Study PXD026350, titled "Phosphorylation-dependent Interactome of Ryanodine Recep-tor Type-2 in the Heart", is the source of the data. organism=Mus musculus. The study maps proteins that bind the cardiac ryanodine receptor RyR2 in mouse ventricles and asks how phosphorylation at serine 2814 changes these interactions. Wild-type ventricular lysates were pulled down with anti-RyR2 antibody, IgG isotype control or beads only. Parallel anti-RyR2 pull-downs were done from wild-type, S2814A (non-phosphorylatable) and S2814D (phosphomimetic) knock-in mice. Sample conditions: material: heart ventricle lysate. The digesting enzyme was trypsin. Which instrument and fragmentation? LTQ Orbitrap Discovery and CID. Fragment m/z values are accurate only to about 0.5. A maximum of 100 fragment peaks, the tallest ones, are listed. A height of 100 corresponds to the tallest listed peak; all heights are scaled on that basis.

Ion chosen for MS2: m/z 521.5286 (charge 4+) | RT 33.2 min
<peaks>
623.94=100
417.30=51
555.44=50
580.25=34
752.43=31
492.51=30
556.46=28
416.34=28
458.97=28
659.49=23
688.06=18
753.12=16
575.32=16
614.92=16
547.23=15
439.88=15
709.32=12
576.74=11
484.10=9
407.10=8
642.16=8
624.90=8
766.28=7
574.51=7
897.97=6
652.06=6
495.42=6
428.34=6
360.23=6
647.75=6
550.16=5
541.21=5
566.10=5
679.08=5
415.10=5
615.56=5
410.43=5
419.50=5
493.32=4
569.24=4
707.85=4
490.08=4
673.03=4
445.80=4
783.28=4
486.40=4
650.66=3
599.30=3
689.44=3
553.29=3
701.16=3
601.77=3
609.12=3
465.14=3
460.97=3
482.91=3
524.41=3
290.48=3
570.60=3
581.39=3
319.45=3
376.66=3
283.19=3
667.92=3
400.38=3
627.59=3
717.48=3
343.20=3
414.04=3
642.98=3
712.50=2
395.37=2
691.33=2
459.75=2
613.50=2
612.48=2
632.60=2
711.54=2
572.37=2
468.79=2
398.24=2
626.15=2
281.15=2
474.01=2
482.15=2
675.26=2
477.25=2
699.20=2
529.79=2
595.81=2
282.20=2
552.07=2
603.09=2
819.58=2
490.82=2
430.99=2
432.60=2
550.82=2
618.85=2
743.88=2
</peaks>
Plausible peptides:
* AAVDRIIRVDHAGEYGANR - 99%
Chemical formula: C88H143N31O28; Matched intensity: 54%; Cleavages seen: 8 of 18; Protein match: NADPH-dependent 3-demethoxyubiquinone 3-hydroxylase, mitochondrial (Coq7, P97478)
Ion assignments: y3 +ANR (360.23) | y4 +G (417.30) | y5 +Y (580.25) | y6 +E (709.32) | y7 +G (766.28) | y15 3+ (576.74) | b10 2+ (555.44) | b11 2+ +H (623.94) | b11 3+ (416.34) | b12 2+ +A (659.49) | b13 2+ +G (688.06) | b13 3+ (458.97) | b14 2+ +E (752.43) | b16 3+ +YG (575.32) | y16 3+ or b11-H2O 2+ (614.92) | y5 isotope (581.39)